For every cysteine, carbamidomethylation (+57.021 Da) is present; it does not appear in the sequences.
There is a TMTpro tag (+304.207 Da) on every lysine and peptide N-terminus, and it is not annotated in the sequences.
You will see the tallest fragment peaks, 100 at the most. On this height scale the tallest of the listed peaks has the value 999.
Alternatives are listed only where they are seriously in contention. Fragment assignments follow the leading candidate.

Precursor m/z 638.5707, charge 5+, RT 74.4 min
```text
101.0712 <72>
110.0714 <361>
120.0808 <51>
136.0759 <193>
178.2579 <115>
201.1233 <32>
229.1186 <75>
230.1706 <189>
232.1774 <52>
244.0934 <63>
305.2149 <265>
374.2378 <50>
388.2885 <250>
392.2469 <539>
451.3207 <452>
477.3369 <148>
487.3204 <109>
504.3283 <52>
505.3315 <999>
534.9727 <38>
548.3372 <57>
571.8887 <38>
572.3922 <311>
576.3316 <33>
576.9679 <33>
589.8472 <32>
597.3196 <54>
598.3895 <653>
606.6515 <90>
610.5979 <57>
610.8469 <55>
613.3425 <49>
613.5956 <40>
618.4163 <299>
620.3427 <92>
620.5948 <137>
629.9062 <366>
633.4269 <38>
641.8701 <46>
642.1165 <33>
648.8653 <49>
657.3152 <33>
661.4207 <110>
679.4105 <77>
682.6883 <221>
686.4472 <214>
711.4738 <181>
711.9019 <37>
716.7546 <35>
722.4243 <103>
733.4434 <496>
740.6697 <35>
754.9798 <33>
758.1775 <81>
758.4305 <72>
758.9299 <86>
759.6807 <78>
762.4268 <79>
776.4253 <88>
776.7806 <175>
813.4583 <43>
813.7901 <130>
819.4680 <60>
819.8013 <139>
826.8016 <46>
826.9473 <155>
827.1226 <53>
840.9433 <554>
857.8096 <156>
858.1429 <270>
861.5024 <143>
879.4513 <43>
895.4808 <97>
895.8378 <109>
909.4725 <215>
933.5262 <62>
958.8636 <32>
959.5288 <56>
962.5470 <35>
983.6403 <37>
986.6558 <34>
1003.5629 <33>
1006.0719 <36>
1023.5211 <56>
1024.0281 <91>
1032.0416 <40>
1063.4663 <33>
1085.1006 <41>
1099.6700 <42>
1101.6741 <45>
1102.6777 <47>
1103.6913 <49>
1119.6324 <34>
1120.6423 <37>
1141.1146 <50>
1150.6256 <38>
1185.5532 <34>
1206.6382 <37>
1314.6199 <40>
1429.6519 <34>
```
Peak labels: 451.3207: y1 +K, 598.3895: y2 +F, 711.4738: y3 +I, 572.3922: y4++ +K, 629.9062: y5++ +D, 686.4472: y6++ +L, 754.9798: y7++ +H, 679.4105: y11+++, 722.4243: y12+++ +E, 776.7806: y13+++ +Y, 819.4680: y14+++ +Q, 857.8096: y15+++ +D, 392.2469: b1 +S, 505.3315: b2 +I, 618.4163: b3 +I, 733.4434: b4 +D, 861.5024: b5 +Q, 711.9019: b9++, 776.4253: b10++ +E, 840.9433: b11++ +E, 909.4725: b12++ +H, 606.6515: b12+++, 1023.5211: b14++ +LD, 682.6883: b14+++, 487.3204: b2-H2O, 477.3369: a2, 201.1233: ID-CO internal, 229.1186: ID internal, 244.0934: DQ internal, 548.3372: DK internal, 661.4207: LDK internal, 101.0712: imm. Q, 110.0714: imm. H, 120.0808: imm. F, 136.0759: imm. Y, 305.2149: intact tag, 819.8013: y14+++ iso1, 858.1429: y15+++ iso1, 1024.0281: b14++ iso1
Candidate peptides:
1. SIIDQYELREEHLDKIFK (99%)
PTMs: only the fixed ones
Chemical formula: C127[13C]21H237N29[15N]6O41
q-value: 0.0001
Precursor neutral mass: 3187.817 Da
Order not shown by the fragments: L8-R9

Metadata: Sampled organism(s): Mus musculus. Conditions of this sample: material: heart. The enzyme used for digestion was trypsin. Mass spectrometer: Orbitrap Fusion Lumos. Fragmentation method: HCD.